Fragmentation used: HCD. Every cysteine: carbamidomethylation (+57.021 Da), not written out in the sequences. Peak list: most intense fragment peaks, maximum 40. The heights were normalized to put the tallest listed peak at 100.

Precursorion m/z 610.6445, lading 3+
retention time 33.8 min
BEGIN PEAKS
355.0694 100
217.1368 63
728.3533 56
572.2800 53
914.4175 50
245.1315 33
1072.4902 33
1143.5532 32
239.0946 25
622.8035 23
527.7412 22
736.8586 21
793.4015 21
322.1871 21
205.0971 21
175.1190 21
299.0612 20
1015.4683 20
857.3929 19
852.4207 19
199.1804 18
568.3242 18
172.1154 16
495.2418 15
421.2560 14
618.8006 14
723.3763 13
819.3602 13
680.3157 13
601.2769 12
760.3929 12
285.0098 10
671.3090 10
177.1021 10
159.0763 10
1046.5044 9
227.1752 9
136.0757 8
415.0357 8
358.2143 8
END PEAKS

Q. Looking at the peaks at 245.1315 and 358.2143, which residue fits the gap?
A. Taking the difference yields 113.0828, in agreement with leucine or isoleucine (L/I), residue mass 113.0841.

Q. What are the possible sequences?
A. MLIIDTPGHESFSNLR 99%

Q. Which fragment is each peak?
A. 175.1190 -> y1 +R; 723.3763 -> y6; 852.4207 -> y7 +E; 495.2418 -> y8^2 +H; 1046.5044 -> y9 +G; 1143.5532 -> y10 +P; 572.2800 -> y10^2; 622.8035 -> y11^2 +T; 680.3157 -> y12^2 +D; 736.8586 -> y13^2 +I; 793.4015 -> y14^2 +I; 245.1315 -> b2 +ML; 358.2143 -> b3 +I; 671.3090 -> y12-18^2; 217.1368 -> a2; 199.1804 -> internal LI-28; 227.1752 -> internal LI
Probable co-eluting peptide: FGTGECFVFR, charge 2, m/z 610.28; its peaks: 205.0971 -> b2; 322.1871 -> y2; 421.2560 -> y3; 568.3242 -> y4; 728.3533 -> y5; 857.3929 -> y6; 914.4175 -> y7; 1015.4683 -> y8; 1072.4902 -> y9